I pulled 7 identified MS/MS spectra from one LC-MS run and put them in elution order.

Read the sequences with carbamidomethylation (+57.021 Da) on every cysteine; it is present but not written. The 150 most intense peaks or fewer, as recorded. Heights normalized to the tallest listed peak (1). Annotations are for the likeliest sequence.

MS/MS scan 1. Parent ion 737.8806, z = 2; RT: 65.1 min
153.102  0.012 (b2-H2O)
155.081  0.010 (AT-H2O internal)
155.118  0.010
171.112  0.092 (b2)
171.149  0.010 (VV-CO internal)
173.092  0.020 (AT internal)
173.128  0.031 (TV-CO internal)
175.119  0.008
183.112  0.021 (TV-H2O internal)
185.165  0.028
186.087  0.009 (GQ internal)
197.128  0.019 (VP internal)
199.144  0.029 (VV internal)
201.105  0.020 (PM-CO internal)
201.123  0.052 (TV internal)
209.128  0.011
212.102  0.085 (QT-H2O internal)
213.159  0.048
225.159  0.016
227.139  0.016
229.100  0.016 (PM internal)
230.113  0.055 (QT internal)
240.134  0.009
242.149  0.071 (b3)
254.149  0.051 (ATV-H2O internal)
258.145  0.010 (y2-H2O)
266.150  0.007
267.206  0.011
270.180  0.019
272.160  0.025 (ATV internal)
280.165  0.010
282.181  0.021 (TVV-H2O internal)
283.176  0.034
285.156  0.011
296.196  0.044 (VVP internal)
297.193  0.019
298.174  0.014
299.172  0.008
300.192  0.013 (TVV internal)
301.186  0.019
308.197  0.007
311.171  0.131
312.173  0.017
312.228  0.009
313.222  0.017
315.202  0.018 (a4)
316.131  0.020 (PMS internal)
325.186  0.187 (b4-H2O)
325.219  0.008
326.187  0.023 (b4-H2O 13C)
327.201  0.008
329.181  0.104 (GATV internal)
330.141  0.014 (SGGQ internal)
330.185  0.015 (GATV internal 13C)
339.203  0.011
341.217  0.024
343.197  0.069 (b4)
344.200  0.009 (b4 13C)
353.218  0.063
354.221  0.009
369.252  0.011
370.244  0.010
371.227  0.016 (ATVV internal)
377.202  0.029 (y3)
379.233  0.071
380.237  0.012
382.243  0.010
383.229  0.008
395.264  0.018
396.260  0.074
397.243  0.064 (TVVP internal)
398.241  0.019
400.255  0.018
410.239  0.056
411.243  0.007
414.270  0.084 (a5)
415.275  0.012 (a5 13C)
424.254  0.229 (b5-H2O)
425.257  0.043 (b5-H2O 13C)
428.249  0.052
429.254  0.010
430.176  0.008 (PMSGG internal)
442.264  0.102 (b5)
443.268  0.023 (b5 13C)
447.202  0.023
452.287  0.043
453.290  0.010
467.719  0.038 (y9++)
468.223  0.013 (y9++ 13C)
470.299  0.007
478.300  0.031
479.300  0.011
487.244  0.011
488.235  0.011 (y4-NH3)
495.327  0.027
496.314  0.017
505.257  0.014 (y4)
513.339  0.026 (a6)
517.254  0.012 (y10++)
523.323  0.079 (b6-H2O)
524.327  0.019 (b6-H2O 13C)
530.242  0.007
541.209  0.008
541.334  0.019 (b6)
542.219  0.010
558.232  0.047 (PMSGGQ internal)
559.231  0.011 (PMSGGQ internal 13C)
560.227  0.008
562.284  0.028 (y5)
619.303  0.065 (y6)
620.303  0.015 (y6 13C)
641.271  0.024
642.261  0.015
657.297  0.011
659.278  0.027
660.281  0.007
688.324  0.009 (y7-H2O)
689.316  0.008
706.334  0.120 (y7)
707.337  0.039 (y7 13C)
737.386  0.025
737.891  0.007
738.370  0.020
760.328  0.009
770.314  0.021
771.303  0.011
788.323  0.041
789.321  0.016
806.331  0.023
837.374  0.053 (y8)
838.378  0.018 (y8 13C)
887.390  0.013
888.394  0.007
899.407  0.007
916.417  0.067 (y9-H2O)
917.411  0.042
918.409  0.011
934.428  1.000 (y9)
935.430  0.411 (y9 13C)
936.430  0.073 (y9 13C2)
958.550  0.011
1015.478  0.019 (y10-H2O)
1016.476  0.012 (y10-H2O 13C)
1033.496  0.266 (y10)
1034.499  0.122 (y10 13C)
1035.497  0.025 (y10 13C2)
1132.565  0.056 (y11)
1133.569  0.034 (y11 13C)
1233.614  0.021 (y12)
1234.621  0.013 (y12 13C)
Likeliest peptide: LGATVVPMSGGQTEK (very strong, 99%)
Calculated monoisotopic mass: 1473.7497 Da; Mass error: -2.1 ppm

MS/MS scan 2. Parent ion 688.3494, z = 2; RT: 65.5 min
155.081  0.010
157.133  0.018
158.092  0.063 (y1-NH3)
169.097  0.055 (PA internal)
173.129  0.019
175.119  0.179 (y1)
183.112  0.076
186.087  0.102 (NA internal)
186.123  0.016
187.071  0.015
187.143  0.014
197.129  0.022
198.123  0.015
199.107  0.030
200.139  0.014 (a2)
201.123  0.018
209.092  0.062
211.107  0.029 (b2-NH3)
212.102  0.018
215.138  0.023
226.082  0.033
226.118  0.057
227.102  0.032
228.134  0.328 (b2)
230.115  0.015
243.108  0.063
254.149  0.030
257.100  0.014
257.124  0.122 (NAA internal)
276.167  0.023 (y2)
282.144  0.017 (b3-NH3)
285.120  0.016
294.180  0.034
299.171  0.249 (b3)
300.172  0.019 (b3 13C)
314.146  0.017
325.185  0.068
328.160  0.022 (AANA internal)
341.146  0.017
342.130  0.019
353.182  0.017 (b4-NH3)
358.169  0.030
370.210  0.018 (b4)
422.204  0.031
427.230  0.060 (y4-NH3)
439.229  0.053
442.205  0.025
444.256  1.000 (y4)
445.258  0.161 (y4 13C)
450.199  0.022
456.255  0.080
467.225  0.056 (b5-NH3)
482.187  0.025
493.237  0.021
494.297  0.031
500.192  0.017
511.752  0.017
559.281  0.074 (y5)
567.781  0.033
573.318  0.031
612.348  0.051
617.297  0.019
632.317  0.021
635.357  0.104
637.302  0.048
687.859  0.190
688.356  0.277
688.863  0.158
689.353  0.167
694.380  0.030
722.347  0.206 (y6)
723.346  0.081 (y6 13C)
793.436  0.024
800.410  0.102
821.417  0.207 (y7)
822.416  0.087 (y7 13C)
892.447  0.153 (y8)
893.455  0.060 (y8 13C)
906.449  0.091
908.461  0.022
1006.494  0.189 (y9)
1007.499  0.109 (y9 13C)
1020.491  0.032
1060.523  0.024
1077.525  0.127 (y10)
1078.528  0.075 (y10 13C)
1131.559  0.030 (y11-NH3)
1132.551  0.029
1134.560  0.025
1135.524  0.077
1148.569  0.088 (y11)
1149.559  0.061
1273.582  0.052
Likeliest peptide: LNAANAVYDPATR (very strong, 99%)
Calculated monoisotopic mass: 1374.6892 Da; Mass error: -3.6 ppm

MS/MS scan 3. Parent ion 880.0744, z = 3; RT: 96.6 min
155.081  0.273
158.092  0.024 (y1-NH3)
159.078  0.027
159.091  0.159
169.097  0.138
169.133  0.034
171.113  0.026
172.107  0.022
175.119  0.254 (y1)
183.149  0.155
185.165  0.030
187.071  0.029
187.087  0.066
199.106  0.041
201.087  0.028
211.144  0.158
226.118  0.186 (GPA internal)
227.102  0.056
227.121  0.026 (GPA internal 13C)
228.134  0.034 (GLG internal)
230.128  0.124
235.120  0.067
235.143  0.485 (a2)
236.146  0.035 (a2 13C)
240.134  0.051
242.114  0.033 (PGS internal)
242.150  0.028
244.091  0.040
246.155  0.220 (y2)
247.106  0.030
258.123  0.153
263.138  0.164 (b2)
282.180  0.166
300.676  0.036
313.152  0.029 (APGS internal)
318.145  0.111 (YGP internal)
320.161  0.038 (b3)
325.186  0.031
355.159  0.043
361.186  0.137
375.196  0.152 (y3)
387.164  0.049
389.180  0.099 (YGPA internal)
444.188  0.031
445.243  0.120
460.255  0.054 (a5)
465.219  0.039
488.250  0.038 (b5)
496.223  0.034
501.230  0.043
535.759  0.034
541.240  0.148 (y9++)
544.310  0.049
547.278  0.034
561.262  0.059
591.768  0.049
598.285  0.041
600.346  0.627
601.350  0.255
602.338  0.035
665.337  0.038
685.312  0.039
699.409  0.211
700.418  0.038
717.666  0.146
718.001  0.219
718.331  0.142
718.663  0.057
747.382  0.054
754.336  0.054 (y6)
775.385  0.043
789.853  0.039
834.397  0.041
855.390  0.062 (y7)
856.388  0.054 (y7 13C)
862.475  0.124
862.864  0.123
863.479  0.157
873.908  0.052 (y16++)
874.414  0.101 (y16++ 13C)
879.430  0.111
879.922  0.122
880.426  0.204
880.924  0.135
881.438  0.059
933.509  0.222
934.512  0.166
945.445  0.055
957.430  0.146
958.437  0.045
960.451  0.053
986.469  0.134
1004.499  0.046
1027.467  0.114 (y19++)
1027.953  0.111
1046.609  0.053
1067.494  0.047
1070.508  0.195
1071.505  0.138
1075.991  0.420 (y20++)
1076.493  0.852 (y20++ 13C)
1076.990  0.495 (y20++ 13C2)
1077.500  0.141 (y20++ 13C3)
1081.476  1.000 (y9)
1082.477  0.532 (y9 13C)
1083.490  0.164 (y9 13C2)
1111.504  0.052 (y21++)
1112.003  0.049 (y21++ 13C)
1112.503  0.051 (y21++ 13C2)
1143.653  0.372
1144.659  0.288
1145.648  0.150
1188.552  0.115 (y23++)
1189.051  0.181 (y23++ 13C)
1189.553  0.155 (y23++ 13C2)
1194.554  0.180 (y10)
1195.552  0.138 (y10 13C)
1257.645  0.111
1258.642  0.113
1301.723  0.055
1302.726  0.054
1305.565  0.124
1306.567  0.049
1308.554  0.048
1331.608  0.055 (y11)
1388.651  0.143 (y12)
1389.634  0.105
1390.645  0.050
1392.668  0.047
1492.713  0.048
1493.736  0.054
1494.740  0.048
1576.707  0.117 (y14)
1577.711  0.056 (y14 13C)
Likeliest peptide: VYGPAPGSYGLGMGHLPETYTDEAR (very strong, 99%)
Calculated monoisotopic mass: 2637.2170 Da; Mass error: -5.9 ppm
Probably co-isolated: AWEKPHQENLTGTPLAYVPAGSLR (3+), giving b2 258.123, b3 387.164, y6 600.346, y7 699.409, y8 862.475, y9 933.509, y11 1143.653, y13 1301.723, b13 1492.713

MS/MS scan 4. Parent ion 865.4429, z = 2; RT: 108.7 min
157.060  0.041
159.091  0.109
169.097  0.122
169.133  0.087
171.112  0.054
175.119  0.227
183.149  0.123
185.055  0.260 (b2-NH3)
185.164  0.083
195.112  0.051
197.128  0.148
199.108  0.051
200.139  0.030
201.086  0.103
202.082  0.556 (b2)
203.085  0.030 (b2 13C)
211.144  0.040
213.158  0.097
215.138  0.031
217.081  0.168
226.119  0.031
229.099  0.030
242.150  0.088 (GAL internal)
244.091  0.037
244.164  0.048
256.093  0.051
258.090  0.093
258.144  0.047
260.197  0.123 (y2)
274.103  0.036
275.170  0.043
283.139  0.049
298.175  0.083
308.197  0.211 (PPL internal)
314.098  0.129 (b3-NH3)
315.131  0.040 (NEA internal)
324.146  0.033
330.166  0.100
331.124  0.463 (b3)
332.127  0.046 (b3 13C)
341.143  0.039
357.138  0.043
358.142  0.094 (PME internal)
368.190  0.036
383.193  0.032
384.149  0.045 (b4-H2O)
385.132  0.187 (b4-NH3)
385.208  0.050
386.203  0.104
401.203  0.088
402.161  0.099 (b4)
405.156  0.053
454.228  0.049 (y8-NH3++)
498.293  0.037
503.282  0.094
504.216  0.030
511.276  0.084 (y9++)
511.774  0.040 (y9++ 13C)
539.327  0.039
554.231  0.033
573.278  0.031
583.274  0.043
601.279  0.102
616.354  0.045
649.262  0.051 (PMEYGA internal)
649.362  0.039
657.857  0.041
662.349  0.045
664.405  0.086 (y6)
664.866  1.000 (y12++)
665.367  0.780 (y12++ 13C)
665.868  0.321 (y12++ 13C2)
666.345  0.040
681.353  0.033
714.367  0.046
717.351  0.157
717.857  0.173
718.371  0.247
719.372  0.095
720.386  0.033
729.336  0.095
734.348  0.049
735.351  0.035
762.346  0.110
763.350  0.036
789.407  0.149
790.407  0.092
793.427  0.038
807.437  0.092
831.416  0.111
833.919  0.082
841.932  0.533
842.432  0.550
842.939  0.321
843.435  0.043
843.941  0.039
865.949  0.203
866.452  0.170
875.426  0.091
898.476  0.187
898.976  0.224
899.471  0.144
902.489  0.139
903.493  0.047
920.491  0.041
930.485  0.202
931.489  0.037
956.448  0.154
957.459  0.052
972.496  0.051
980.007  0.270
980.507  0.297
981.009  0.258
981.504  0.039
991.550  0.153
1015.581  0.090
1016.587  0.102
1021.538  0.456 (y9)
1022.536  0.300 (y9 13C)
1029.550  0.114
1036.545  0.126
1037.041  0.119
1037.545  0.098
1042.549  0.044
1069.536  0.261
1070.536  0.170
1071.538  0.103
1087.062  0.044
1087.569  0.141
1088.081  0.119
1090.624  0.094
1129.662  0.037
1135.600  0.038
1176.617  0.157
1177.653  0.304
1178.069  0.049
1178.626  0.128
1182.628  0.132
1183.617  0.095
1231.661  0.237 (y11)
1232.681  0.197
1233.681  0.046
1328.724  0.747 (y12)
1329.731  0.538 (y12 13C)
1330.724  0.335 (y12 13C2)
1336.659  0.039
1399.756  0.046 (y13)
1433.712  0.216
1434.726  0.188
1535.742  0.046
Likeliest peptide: SNEAPPLPMEYGALIK (strong, 90%)
Calculated monoisotopic mass: 1728.8757 Da; Mass error: -2.5 ppm
Probably co-isolated: VPTPCFVVDEVAIER (2+), giving y1 175.119, b2 197.128, b3 298.175, y7 831.416, y8 930.485, y9 1029.550, y10 1176.617, y11 1336.659, y12 1433.712

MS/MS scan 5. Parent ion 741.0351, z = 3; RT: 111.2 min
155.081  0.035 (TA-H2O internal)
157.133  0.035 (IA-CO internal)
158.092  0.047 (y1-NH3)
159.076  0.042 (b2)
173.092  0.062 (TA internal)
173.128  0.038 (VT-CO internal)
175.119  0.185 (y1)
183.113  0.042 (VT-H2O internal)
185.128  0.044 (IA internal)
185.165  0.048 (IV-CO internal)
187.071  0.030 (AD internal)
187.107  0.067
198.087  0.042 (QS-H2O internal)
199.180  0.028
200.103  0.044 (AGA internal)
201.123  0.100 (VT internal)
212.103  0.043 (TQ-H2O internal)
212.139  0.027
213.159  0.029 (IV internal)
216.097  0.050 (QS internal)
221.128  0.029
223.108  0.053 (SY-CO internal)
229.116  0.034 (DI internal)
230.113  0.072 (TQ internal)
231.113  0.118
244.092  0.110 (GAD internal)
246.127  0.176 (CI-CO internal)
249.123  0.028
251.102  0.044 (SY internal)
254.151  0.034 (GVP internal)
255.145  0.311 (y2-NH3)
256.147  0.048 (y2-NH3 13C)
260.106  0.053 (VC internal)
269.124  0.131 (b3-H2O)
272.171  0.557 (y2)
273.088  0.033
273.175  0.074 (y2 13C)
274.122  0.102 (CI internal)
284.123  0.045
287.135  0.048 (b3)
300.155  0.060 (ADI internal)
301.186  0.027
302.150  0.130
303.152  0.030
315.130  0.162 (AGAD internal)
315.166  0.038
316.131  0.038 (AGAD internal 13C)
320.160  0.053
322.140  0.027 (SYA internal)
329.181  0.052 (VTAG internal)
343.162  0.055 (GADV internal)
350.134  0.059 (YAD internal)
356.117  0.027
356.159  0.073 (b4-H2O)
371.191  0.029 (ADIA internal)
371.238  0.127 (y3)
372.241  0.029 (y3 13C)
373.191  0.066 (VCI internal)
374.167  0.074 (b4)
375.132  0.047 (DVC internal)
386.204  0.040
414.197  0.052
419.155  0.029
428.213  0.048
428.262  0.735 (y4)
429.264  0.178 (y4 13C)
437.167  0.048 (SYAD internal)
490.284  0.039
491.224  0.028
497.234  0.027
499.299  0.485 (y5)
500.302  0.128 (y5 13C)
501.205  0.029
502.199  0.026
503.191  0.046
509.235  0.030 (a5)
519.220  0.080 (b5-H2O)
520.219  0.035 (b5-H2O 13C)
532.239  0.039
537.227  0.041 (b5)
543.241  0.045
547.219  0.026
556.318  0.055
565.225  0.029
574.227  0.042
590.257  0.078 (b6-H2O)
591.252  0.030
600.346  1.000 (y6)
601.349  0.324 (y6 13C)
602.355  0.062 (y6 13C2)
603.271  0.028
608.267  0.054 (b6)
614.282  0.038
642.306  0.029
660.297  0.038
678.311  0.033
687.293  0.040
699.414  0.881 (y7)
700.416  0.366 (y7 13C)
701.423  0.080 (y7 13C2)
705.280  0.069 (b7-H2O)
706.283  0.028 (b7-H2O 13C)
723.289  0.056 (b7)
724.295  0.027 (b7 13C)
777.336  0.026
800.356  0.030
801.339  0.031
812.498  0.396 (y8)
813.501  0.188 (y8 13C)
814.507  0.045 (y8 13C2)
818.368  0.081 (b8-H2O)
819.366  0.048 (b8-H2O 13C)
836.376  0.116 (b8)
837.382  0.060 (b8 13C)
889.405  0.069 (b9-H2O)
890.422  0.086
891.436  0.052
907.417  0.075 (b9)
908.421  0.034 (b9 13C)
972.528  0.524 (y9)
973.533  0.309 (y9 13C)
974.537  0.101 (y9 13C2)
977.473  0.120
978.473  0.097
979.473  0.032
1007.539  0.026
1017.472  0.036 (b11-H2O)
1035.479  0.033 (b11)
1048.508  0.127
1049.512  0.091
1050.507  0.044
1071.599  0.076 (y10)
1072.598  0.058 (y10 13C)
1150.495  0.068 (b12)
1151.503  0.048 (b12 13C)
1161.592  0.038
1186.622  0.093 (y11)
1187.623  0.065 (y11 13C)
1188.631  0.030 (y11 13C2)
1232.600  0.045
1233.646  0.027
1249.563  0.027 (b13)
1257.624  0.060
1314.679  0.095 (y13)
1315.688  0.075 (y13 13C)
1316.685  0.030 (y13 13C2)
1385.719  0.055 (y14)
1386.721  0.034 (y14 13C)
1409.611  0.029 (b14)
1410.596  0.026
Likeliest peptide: GTQSYADIAGADVCIVTAGVPR (very strong, 99%)
Calculated monoisotopic mass: 2220.0845 Da; Mass error: -0.5 ppm

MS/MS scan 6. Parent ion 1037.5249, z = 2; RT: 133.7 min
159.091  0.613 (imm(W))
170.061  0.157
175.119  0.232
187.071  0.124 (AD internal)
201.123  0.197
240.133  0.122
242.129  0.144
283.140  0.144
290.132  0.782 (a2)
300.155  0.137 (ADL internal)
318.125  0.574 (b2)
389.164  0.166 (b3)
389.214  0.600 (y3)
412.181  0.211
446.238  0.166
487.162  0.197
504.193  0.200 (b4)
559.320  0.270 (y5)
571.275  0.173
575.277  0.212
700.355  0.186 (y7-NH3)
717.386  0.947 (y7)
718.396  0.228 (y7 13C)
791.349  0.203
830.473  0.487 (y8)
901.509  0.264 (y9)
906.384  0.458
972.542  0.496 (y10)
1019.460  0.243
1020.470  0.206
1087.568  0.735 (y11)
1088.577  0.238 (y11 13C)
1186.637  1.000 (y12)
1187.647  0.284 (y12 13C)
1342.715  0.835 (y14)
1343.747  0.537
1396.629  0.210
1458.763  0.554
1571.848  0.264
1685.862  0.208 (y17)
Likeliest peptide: WMADLDGVVDAALGTGLNQK (strong, 90%)
Calculated monoisotopic mass: 2073.0201 Da; Mass error: +7.3 ppm

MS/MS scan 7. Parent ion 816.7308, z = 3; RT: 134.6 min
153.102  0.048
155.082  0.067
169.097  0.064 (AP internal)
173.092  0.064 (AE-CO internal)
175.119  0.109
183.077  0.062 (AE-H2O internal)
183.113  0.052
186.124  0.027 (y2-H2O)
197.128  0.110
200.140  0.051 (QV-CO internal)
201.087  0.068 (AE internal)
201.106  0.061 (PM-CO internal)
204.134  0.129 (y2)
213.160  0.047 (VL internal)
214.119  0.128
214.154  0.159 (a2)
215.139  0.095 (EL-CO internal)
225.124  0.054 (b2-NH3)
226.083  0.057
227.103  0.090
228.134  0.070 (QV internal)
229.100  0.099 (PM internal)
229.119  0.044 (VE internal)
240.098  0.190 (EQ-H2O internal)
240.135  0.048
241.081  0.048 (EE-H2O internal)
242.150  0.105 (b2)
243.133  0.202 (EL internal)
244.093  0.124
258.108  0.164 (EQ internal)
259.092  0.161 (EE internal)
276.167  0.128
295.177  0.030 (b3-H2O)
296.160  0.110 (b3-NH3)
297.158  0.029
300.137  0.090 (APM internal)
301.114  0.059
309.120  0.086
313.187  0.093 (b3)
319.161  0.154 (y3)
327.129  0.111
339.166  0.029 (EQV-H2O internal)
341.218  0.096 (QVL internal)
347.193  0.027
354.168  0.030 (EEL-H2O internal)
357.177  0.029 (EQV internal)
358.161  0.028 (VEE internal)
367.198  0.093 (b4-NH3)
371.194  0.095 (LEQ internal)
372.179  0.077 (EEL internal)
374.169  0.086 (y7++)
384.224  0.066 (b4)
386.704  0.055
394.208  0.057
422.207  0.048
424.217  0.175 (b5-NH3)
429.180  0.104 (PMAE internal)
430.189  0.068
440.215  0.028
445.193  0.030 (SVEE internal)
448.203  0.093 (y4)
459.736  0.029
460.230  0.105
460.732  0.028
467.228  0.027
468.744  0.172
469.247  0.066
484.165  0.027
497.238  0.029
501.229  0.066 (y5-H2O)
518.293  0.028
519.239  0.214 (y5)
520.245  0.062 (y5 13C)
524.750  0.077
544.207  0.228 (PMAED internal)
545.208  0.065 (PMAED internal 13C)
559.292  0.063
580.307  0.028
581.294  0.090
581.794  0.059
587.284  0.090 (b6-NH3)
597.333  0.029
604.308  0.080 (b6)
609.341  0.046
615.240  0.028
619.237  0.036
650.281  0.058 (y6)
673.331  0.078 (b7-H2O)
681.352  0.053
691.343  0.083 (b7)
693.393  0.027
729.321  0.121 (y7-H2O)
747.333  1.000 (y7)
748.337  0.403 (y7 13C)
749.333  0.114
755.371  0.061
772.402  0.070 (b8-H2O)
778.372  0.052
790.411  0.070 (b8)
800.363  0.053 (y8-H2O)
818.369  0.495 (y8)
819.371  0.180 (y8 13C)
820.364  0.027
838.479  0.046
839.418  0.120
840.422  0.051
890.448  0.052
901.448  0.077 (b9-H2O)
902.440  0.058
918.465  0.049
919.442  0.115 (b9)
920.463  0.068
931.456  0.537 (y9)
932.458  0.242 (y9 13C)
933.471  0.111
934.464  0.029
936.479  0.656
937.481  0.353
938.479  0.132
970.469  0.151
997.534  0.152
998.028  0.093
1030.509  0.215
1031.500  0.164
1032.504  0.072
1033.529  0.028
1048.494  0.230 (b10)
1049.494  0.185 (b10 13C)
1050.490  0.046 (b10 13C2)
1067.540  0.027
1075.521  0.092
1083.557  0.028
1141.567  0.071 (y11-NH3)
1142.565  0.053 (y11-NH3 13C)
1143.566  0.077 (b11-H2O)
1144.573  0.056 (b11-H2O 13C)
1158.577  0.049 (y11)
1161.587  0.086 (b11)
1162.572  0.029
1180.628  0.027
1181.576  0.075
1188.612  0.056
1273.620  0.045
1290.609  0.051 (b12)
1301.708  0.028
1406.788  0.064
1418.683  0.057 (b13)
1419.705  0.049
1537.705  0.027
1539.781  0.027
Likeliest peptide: QIAAGYSVEELEQVLAPMAEDGK (strong, 90%)
Calculated monoisotopic mass: 2447.1890 Da; Mass error: -7.5 ppm

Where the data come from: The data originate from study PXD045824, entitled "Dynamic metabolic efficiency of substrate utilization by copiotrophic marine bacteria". Organisms in this study: Alteromonas macleodii and Ruegeria pomeroyi DSS-3. Sample conditions: strain: DSS-3; material: cells; medium: acetate. The protease used was trypsin. MS/MS acquired on Orbitrap Fusion.